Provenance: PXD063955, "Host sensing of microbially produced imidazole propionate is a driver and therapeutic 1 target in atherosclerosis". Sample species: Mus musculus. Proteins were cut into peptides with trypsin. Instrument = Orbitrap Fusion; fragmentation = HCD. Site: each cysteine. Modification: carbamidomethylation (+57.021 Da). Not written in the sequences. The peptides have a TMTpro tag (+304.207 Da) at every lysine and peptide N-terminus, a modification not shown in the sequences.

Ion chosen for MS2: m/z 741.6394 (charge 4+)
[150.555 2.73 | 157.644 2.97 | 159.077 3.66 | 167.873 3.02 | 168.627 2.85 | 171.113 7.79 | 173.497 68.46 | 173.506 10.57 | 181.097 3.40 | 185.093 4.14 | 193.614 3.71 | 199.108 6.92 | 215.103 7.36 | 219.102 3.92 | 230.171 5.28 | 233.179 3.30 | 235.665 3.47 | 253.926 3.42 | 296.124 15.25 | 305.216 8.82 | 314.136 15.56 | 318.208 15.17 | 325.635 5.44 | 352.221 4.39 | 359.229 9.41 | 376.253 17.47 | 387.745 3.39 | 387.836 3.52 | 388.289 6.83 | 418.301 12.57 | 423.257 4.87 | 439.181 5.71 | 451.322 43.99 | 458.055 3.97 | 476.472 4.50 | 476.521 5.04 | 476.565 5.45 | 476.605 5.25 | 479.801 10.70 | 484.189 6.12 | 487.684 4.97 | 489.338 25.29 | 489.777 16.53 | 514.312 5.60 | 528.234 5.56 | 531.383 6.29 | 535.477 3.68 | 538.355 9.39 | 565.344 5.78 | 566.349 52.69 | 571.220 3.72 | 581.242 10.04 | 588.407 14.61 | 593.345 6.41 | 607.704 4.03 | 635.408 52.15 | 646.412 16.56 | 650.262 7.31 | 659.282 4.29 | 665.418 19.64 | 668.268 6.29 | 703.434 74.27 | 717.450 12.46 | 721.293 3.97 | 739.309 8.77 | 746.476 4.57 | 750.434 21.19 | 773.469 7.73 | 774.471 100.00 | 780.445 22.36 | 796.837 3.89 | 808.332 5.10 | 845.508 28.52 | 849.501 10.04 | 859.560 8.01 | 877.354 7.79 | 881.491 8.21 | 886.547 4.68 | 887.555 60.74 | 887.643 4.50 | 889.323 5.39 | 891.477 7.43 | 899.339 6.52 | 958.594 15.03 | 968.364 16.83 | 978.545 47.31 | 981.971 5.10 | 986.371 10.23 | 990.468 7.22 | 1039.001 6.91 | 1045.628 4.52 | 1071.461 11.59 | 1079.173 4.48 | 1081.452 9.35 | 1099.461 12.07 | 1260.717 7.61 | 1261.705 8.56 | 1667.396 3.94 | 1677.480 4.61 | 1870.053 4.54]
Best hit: AIVDALPPPCESACSLPTDVDK
Probability correct: 0.99
Not ruled out: none in contention
Molecular formula: C116[13C]14H213N27[15N]4O42S2
Mass error: +0.3 ppm
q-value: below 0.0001
Protein's organism: Mus musculus
Measured neutral mass: 2962.528 Da
Order taken from the database: P8-L16
Marked peaks:
159.08 → internal SA
171.11 → internal PT-CO
181.10 → internal PT-H2O
199.11 → internal PT
215.10 → internal VD
296.12 → internal PTD-H2O
305.22 → cleaved tag
314.14 → internal PTD
376.25 → b1
451.32 → y1
484.19 → internal PPCE
489.34 → b2
489.78 → y6^2
528.23 → internal PTDVD
566.35 → y2
571.22 → internal PPCES
581.24 → internal PPPCE
588.41 → b3
665.42 → y3
703.43 → b4
746.48 → a5
774.47 → b5
780.45 → y4
859.56 → a6
881.49 → y5
887.56 → b6
978.55 → y6
981.97 → y15-NH3^2
990.47 → y15^2
1039.00 → y16^2
Probably mixed in: LLDAQLSTGGIVDPSK (3+, m/z 741.43): b2 531.38, y2 538.36, y3 635.41, b3 646.41, b4 717.45, y4 750.43, b5 845.51, y5 849.50, b6 958.59, b7 1045.63, b10 1260.72